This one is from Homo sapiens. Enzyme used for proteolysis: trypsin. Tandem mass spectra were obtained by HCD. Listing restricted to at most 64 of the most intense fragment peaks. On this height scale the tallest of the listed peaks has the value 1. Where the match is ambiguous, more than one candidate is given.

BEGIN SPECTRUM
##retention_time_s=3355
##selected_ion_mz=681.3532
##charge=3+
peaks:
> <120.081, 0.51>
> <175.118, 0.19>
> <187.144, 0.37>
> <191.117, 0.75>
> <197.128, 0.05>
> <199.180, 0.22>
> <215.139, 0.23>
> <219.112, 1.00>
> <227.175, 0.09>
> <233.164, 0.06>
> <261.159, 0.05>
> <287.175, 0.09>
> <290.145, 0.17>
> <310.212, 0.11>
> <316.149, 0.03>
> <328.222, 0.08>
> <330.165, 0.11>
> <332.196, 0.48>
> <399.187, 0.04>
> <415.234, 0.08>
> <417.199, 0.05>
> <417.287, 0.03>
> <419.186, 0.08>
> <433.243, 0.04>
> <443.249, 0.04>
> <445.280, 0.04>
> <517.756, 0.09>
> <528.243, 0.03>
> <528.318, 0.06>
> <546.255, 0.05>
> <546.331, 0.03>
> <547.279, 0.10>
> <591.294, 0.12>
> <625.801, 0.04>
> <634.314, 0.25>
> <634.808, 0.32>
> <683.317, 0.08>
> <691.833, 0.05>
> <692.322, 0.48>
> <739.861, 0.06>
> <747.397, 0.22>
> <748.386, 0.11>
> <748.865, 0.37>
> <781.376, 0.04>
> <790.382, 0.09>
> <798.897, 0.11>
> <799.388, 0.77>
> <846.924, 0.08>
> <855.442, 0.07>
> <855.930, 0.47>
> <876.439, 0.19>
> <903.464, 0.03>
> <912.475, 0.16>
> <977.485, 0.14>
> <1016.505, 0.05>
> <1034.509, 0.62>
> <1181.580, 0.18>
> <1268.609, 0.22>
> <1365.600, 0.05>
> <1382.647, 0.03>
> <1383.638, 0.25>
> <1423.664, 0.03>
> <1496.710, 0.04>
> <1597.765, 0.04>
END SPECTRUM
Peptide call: AFIITLN[Deamidated]SFGTELSKEDR (low); alternatively AFIITIN[Deamidated]SFGTELSKEDR (low)
Mass alone cannot separate the I and L versions.
Observed mass: 2041.038 Da
What each peak is, assuming the first: y(1)+ = 175.12, y(2)+ = 290.15, y(3)+ = 419.19, y(4)+ = 547.28, y(5)+ = 634.31, y(6)+ = 747.40, y(7)+ = 876.44, y(8)+ = 977.49, y(9)+ = 1034.51, y(9)++ = 517.76, y(10)+ = 1181.58, y(10)++ = 591.29, y(11)+ = 1268.61, y(11)++ = 634.81, y(12)+ = 1383.64, y(12)++ = 692.32, y(13)+ = 1496.71, y(13)++ = 748.87, y(14)+ = 1597.77, y(14)++ = 799.39, y(15)++ = 855.93, y(16)++ = 912.48, b(2)+ = 219.11, b(3)+ = 332.20, b(4)+ = 445.28, b(5)+ = 546.33, y(9)-H2O+ = 1016.51, y(11)-H2O++ = 625.80, y(12)-H2O++ = 683.32, y(13)-H2O++ = 739.86, y(14)-H2O++ = 790.38, y(15)-H2O++ = 846.92, y(16)-H2O++ = 903.46, b(5)-H2O+ = 528.32, a(2)+ = 191.12, a(4)+ = 417.29, IT-CO internal = 187.14, IT-H2O internal = 197.13, II-CO internal = 199.18, IT internal = 215.14, II internal = 227.18, FI-CO internal = 233.16, FI internal = 261.16, IIT-H2O internal = 310.21, LN[Deamidated]S internal = 316.15, IIT internal = 328.22, TLN[Deamidated] internal = 330.17, TLN[Deamidated]S internal = 417.20, ITLN[Deamidated] internal = 443.25, imm(F) = 120.08